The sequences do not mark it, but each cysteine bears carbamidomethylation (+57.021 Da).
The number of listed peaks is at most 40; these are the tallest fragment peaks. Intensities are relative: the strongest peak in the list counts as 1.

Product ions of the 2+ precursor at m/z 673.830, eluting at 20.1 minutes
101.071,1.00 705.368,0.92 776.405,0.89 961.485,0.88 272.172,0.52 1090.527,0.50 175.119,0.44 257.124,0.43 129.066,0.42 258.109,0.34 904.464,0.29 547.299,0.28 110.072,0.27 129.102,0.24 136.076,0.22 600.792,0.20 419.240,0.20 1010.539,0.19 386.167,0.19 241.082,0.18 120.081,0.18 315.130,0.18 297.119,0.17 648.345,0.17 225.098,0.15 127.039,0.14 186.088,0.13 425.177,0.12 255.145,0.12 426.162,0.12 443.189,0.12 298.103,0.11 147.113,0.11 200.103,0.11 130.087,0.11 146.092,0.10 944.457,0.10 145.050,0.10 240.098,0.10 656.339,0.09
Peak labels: y1 at 175.119; y2 at 272.172; y3 at 419.240; y5 at 547.299; y6 at 648.345; y7 at 705.368; y8 at 776.405; y9 at 904.464; y10 at 961.485; y11 at 1090.527; b2 at 129.066; b3 at 257.124; b4 at 386.167; b5 at 443.189; y2-NH3 at 255.145; y10-NH3 at 944.457; y12-H2O++ at 600.792; b3-NH3 at 240.098; b5-H2O at 425.177; b5-NH3 at 426.162; a2 at 101.071; GQ internal at 186.088; AQ internal at 200.103; QE internal at 258.109; QEG-H2O internal at 297.119; QEG internal at 315.130; immonium F at 120.081
Putative peptide: GAQEGQAGTGAFPR
Confidence: 0.99
Mods: none
Elemental formula: C56H87N19O20
Intensity explained: 82%
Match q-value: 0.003
Peptide ends: one end was not made by the enzyme
Order not shown by the fragments: G1-A2, G10-A11

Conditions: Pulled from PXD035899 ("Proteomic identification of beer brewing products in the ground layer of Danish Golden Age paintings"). Conditions of this sample: material: painting ground layer (canvas). The peptides result from digestion with trypsin. Instrument: Q Exactive HF; fragmentation: HCD.